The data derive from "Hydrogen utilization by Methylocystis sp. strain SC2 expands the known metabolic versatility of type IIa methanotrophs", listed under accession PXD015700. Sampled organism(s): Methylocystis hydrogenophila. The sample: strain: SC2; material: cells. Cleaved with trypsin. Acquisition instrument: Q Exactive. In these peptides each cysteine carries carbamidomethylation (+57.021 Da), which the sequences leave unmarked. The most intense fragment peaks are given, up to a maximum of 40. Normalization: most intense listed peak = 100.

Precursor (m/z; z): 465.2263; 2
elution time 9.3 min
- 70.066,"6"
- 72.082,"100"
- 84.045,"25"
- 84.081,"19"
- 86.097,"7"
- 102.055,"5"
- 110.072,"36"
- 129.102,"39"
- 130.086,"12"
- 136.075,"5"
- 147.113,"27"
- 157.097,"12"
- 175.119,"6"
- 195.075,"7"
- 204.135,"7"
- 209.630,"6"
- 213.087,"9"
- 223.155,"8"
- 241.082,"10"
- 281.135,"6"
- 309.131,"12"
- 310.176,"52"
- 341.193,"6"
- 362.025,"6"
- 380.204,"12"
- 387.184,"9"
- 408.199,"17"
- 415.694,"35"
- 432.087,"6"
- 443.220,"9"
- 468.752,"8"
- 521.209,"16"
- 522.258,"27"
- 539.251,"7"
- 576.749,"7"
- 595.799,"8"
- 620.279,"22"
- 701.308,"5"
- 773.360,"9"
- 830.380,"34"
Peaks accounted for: 147.11 y1, 310.18 y2, 522.26 y4, 773.36 y7, 387.18 y7++, 830.38 y8, 415.69 y8++, 157.10 b2, 408.20 b5, 620.28 b7, 130.09 y1-NH3, 129.10 a2, 380.20 a5, 213.09 PD internal, 309.13 GGGH internal, 70.07 imm(P), 72.08 imm(V), 84.08 imm(K-NH3), 110.07 imm(H), 136.08 imm(Y)
Plausible peptides:
* VGGGHPDYK (confidence 99%)
PTMs: none
Molecular formula: C41H60N12O13
Bonds covered: 5 of 8
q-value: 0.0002
Precursor neutral mass: 928.438 Da